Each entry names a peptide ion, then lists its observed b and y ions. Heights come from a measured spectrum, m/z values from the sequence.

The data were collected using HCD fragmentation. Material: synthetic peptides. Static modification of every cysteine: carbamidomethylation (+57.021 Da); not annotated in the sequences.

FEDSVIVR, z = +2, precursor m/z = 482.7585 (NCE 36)
175.119; 280 (y1)
274.187; 91 (y2)
277.118; 165 (b2)
387.271; 208 (y3)
392.145; 39 (b3)
479.177; 8 (b4)
486.340; 117 (y4)
573.372; 574 (y5)
688.399; 999 (y6)
817.441; 352 (y7)

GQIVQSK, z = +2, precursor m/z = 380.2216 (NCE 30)
147.113; 330 (y1)
186.087; 999 (b2)
231.140; 39 (y4++)
234.145; 513 (y2)
287.682; 14 (y5++)
299.171; 70 (b3)
362.203; 400 (y3)
461.272; 853 (y4)
574.356; 958 (y5)

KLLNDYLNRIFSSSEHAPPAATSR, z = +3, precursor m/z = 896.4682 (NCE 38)
175.119; 336 (y1)
242.186; 62 (b2)
262.151; 50 (y2)
301.666; 48 (y6++)
350.193; 115 (y7++)
355.270; 44 (b3)
363.199; 29 (y3)
434.236; 40 (y4)
505.273; 77 (y5)
565.819; 30 (b9++)
602.326; 265 (y6)
649.310; 25 (y13++)
699.378; 999 (y7)
770.416; 293 (y8)
907.474; 129 (y9)
1052.532; 141 (y19++)
1110.046; 32 (y20++)
1123.549; 34 (y11)
1167.067; 53 (y21++)
1223.609; 58 (y22++)
1280.151; 43 (y23++)

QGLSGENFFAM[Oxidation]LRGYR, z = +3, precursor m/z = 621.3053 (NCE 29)
175.119; 106 (y1)
186.087; 171 (b2)
299.171; 227 (b3)
441.734; 153 (y7++)
515.269; 311 (y8++)
588.803; 266 (y9++)
645.824; 474 (y10++)
710.346; 264 (y11++)
738.856; 878 (y12++)
782.372; 999 (y13++)
838.914; 228 (y14++)
867.425; 195 (y15++)

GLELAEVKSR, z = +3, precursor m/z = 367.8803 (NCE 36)
171.113; 217 (b2)
175.119; 391 (y1)
195.627; 28 (y3++)
245.161; 125 (y4++)
262.151; 452 (y2)
300.155; 54 (b3)
309.682; 43 (y5++)
345.201; 283 (y6++)
390.246; 775 (y3)
401.743; 48 (y7++)
413.239; 4 (b4)
466.264; 5 (y8++)
489.314; 995 (y4)
618.357; 645 (y5)
689.394; 999 (y6)
802.478; 46 (y7)

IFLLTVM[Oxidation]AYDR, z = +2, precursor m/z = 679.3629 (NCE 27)
175.119; 224 (y1)
261.160; 999 (b2)
374.244; 467 (b3)
622.821; 220 (y10++)
671.282; 234 (y5)
770.350; 315 (y6)
871.398; 915 (y7)
1097.566; 641 (y9)
1244.634; 195 (y10)

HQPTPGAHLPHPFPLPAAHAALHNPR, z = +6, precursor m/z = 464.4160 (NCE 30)
175.119; 85 (y1)
232.616; 51 (b4++)
262.140; 59 (y4++)
266.125; 536 (b2)
272.172; 237 (y2)
305.835; 24 (y8+++)
354.201; 19 (y6++)
363.178; 21 (b3)
385.544; 230 (y11+++)
386.215; 235 (y3)
389.720; 81 (y7++)
391.869; 21 (b11+++)
413.701; 113 (b8++)
455.590; 66 (y13+++)
458.249; 256 (y8++)
470.243; 67 (b9++)
473.242; 114 (b13+++)
493.768; 104 (y9++)
518.770; 24 (b10++)
523.274; 123 (y4)
529.286; 107 (y10++)
543.288; 57 (b15+++)
577.812; 999 (y11++)
587.299; 219 (b11++)
634.355; 77 (y12++)
636.358; 84 (y5)
682.881; 228 (y13++)
689.337; 53 (b7)
707.395; 233 (y6)
709.360; 63 (b13++)
756.415; 19 (y14++)
773.419; 56 (y22+++)
778.432; 265 (y7)
804.942; 54 (y15++)
814.428; 18 (b15++)
915.491; 82 (y8)
939.480; 83 (b9)
1154.618; 33 (y11)

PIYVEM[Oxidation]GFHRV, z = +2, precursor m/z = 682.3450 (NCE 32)
211.144; 999 (b2)
274.187; 178 (y2)
374.207; 675 (b3)
381.689; 22 (y6++)
411.246; 152 (y3)
446.211; 48 (y7++)
473.276; 120 (b4)
495.745; 83 (y8++)
558.315; 50 (y4)
577.277; 300 (y9++)
602.318; 112 (b5)
615.336; 312 (y5)
623.805; 51 (b10++)
633.819; 113 (y10++)
762.372; 272 (y6)
891.414; 599 (y7)
990.483; 542 (y8)
1153.546; 801 (y9)
1266.630; 93 (y10)

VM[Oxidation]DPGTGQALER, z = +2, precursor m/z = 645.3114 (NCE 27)
175.119; 53 (y1)
247.111; 460 (b2)
304.162; 56 (y2)
362.138; 650 (b3)
387.709; 2 (y7++)
416.220; 3 (y8++)
417.246; 42 (y3)
459.191; 9 (b4)
464.746; 357 (y9++)
488.283; 65 (y4)
516.212; 15 (b5)
522.259; 175 (y10++)
595.777; 140 (y11++)
616.341; 28 (y5)
617.260; 50 (b6)
673.363; 165 (y6)
774.410; 54 (y7)
802.340; 17 (b8)
831.432; 95 (y8)
873.377; 13 (b9)
928.485; 999 (y9)
986.461; 15 (b10)
1043.512; 591 (y10)
1115.504; 10 (b11)
1190.547; 14 (y11)